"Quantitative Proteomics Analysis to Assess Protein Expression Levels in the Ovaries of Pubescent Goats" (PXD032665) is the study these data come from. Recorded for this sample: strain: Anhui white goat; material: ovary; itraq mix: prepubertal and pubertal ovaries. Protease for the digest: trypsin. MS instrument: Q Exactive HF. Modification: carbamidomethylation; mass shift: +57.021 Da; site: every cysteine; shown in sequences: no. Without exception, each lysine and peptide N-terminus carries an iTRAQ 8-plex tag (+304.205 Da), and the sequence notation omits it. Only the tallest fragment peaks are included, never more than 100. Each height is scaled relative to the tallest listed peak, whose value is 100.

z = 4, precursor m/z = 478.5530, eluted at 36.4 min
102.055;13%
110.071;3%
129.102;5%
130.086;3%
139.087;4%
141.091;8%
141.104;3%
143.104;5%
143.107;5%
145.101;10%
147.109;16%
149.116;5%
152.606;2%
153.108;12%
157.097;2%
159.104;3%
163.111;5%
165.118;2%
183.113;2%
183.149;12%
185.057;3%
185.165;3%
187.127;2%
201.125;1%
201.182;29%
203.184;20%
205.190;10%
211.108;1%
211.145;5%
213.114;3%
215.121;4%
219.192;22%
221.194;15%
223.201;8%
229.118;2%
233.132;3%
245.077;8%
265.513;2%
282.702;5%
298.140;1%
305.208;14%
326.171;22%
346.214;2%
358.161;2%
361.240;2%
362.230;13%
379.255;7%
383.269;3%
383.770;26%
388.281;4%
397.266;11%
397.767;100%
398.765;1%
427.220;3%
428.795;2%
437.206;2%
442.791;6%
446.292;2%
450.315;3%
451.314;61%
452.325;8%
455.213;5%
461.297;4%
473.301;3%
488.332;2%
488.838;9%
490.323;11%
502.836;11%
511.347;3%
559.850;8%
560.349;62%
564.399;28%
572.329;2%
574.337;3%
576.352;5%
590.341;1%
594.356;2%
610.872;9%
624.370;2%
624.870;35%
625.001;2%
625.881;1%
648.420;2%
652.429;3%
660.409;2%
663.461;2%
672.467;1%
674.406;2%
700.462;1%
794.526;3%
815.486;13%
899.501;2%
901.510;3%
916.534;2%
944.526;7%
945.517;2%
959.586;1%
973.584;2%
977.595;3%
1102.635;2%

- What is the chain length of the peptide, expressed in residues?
  Residue count: 9.

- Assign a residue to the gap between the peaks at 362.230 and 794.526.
  Subtraction gives 432.296, which matches the residue mass of lysine (K) with an iTRAQ 8-plex tag (432.300).

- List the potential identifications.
  GKPLDEVLK - confident

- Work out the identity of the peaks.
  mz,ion
102.055,imm E
282.702,y2++
305.208,tag ion
326.171,internal PLD
358.161,internal LDE
362.230,b1
397.767,b2++
446.292,b3++
451.314,y1
455.213,internal PLDE
502.836,b4++
560.349,b5++
564.399,y2
624.870,b6++
663.461,y3
674.406,b7++
794.526,b2

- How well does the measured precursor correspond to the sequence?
  Theory gives m/z 478.5565; the error is then -7.3 ppm.